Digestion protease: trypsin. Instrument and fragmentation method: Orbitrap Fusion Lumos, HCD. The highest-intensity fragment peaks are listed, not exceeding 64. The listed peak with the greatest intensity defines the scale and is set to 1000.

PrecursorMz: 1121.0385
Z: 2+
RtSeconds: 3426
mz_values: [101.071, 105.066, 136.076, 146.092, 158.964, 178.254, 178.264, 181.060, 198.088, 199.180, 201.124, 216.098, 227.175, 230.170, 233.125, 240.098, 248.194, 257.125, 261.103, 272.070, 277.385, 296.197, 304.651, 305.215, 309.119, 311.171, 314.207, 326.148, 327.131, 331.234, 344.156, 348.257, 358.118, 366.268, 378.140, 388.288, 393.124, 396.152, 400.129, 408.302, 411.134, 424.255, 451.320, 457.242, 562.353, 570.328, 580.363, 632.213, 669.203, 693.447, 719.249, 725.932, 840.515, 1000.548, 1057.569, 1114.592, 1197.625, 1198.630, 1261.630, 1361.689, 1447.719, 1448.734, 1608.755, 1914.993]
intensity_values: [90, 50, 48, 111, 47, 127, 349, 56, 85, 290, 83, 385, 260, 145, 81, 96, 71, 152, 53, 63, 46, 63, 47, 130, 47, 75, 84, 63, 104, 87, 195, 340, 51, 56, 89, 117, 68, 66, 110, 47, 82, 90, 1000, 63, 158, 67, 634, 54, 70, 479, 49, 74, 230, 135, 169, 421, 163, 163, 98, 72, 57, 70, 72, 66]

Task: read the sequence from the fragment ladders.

Precursor at m/z 1121.0385 and 2+, hence neutral mass 2240.062 Da.

y ions: C-terminus first, starting mass water plus a proton (19.018):
y1 451.320: +432.302 = K(+304.21)
y2 580.363: +129.043 = E
y3 693.447: +113.084 = L/I
y4 840.515: +147.068 = F
y5 1000.548: +160.033 = C(+57.02)
y6 1057.569: +57.021 = G
y7 1114.592: +57.023 = G
y8 1261.630: +147.038 = M(+15.99)
From the last y ion up to MH+: 979.44 = residues not identified by this step

b series, N-terminal end first, starting from the mass of a proton (1.007):
b2 227.175: +226.168 = perhaps L/I + L/I
b3 314.207: +87.032 = S
b5 570.328: +256.121 = perhaps Q + Q

b 570.328 plus y 1261.630 differs from the neutral mass plus two protons by 410.12 = residues not identified by this step

Putting the steps together: {226.168}S{256.121}{410.12}M(+15.99)GGC(+57.02)FLEK(+304.21). This is not a full sequence. Leu and Ile weigh the same, so both are written L.

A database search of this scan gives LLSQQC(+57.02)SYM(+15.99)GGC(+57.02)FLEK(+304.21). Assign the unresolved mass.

226.168 Da is LL, whose residues add up to 226.168.
256.121 Da is QQ, whose residues add up to 256.117.
410.12 Da is C(+57.02)SY, whose residues add up to 410.126.
The whole peptide comes to 2240.060 Da, against 2240.062 measured.

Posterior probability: 99%
Assignments:
m/z 101.071: imm(Q)
m/z 136.076: imm(Y)
m/z 198.088: internal SQ-H2O
m/z 199.180: a2
m/z 201.124: internal LS
m/z 216.098: internal SQ
m/z 227.175: b2
m/z 257.125: internal QQ
m/z 296.197: b3-H2O
m/z 305.215: intact tag
m/z 314.207: b3
m/z 326.148: internal SQQ-H2O
m/z 344.156: internal SQQ
m/z 393.124: internal C(+57.02)SY-H2O
m/z 411.134: internal C(+57.02)SY
m/z 424.255: b4-H2O
m/z 451.320: y1
m/z 457.242: internal LSQQ
m/z 562.353: y2-H2O
m/z 570.328: b5
m/z 580.363: y2
m/z 693.447: y3
m/z 840.515: y4
m/z 1000.548: y5
m/z 1057.569: y6
m/z 1114.592: y7
m/z 1197.625: y8-CH4SO
m/z 1198.630: y8-CH4SO M+1
m/z 1261.630: y8
m/z 1447.719: y10-CH4SO
m/z 1448.734: y10-CH4SO M+1